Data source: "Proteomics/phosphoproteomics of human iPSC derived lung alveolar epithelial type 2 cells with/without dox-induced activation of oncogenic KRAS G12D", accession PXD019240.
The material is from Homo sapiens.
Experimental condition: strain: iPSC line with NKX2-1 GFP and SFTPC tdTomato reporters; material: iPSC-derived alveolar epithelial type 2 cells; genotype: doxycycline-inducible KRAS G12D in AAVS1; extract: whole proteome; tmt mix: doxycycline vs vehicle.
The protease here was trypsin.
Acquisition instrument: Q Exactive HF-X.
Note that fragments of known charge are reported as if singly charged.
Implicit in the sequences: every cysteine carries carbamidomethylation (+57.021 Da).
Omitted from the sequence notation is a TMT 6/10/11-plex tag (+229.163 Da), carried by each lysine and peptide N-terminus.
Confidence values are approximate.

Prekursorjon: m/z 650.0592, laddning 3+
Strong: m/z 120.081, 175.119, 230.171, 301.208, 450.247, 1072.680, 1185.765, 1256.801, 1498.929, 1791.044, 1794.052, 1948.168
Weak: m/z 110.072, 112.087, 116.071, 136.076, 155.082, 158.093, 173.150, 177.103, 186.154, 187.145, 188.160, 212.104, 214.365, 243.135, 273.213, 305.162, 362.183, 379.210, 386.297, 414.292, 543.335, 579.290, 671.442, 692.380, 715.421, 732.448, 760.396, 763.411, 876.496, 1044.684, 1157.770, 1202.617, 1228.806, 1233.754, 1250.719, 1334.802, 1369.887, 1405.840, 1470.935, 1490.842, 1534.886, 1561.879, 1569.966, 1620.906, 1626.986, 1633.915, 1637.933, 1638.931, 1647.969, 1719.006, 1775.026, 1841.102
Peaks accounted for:
y1 +R	175.119
y3 +GF	379.210
y4 +A	450.247
y5 +E	579.290
y6 +I	692.380
y7 +A	763.411
y8 +L	876.496
y9 +K	1233.754
y10 +T	1334.802
y11 +A	1405.840
y12 +E	1534.886
y13 +L	1647.969
b1 +A	301.208
b2 +L	414.292
b3 +E	543.335
b5 +AT	715.421
b6 +K	1072.680
b7 +L	1185.765
b8 +A	1256.801
b9 +I	1369.887
b10 +E	1498.929
b11 +A	1569.966
b12 +G	1626.986
y1-17	158.093
y2-17	305.162
y3-17	362.183
a1	273.213
a2	386.297
a6	1044.684
a7	1157.770
a8	1228.806
a10	1470.935
parent	1948.168
LE internal	243.135
imm(R-17)	112.087
imm(F)	120.081
intact tag	230.171
Best candidate: ALEATKLAIEAGFR, almost certain
Modified residues: only the fixed ones; Matched intensity: 69%; Cleavages seen: 13 of 13; Protein match: Aldo-keto reductase family 1 member C1 (AKR1C1, Q04828); Location: 34-47; Taxon: Homo sapiens